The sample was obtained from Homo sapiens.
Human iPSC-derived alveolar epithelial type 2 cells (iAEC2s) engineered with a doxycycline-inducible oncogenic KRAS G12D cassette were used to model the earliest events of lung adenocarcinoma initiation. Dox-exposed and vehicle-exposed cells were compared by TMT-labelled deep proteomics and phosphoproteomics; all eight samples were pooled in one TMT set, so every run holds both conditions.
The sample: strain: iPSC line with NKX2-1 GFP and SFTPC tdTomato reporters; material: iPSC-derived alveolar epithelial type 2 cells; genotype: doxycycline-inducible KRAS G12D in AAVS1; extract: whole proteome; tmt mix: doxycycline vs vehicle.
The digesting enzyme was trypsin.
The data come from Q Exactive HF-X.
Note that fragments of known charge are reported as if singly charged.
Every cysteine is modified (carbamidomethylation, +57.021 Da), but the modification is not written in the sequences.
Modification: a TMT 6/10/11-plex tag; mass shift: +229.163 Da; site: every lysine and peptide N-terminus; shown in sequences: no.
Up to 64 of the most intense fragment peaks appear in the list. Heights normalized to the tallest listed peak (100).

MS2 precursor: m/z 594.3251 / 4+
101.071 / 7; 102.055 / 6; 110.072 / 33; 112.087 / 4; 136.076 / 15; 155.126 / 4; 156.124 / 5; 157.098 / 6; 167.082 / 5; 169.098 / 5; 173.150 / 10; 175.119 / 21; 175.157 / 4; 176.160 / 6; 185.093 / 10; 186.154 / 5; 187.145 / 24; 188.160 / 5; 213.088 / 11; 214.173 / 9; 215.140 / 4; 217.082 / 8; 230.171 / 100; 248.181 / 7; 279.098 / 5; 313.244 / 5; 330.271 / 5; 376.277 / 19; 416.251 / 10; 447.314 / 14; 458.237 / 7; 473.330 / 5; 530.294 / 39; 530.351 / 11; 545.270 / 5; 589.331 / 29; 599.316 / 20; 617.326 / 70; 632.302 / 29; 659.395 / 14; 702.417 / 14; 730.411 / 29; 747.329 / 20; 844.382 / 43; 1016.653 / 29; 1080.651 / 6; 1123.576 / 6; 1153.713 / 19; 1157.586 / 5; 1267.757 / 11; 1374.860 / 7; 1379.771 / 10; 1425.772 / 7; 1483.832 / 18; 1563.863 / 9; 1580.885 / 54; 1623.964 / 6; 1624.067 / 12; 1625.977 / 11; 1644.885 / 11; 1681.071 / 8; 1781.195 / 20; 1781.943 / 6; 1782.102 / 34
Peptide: WNSLPSENHKEM(ox)AK
How sure: 99%
Mods: oxidation on M12 | Molecular formula: C96[13C]12H171N24[15N]3O30S | Mass error: -0.3 ppm | Intensity explained: 56% | Backbone bonds with an ion: 8 of 13 | Observed mass: 2373.271 Da | Residues whose order the peaks leave open: P5-N8, K10-M12
Explained peaks: y1 376.277; y2 447.314; y5 1080.651; y10 1644.885; b1 416.251; b2 530.294; b3 617.326; b4 730.411; b8 1157.586; y3-64 530.351; y4-64 659.395; y5-64 1016.653; y6-64 1153.713; y7-64 1267.757; y9-64 1483.832; y10-64 1580.885; b3-18 599.316; a3 589.331; a4 702.417; E immonium 102.055; H immonium 110.072; intact tag 230.171